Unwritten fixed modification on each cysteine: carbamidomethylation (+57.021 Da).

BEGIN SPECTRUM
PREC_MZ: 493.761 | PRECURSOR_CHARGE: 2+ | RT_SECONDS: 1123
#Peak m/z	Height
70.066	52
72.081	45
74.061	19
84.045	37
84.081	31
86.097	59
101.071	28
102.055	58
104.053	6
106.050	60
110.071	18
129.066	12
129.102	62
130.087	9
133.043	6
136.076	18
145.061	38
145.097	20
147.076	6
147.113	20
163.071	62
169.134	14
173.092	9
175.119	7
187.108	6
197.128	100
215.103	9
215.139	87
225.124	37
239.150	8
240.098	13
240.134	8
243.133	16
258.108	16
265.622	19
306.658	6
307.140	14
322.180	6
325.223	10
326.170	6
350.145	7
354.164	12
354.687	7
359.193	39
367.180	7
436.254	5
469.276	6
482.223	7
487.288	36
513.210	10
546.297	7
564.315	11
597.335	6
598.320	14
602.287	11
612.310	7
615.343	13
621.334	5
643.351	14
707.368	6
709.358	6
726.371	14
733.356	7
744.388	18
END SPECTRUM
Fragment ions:
- 106.050: y(1)
- 163.071: y(2)
- 359.193: y(4)
- 487.288: y(5)
- 615.343: y(6)
- 744.388: y(7)
- 243.133: b(2)
- 145.061: y(2)-H2O
- 469.276: y(5)-H2O
- 597.335: y(6)-H2O
- 598.320: y(6)-NH3
- 726.371: y(7)-H2O
- 225.124: b(2)-H2O
- 354.164: b(3)-H2O
- 482.223: b(4)-H2O
- 707.368: b(6)-H2O
- 102.055: a(1)
- 215.139: a(2)
- 169.134: internal PV-CO
- 197.128: internal PV
- 240.098: internal EQ-H2O
- 258.108: internal EQ
- 325.223: internal KPV
- 70.066: immonium P
- 72.081: immonium V
- 84.045: immonium E-H2O
- 84.081: immonium K-NH3
- 86.097: immonium L/I
- 101.071: immonium Q
Candidate: ELEQKPVGS
Confidence: 99%
Theoretical neutral mass: 985.5080 Da | Intensity explained: 70% | Cleavages seen: 6 of 8 | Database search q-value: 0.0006 | Observed mass: 985.507 Da | Order taken from the database: E1-L2, P6-V7

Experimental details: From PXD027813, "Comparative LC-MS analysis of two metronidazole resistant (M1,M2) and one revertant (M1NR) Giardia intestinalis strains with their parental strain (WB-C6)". The sample derives from Giardia lamblia ATCC 50803. The sample: material: trophozoite cells; medium: TYI-S-33; strain: WB-C6; genotype: parental, metronidazole sensitive. Enzyme: trypsin. Mass spectrometer Q Exactive Plus, fragmentation HCD.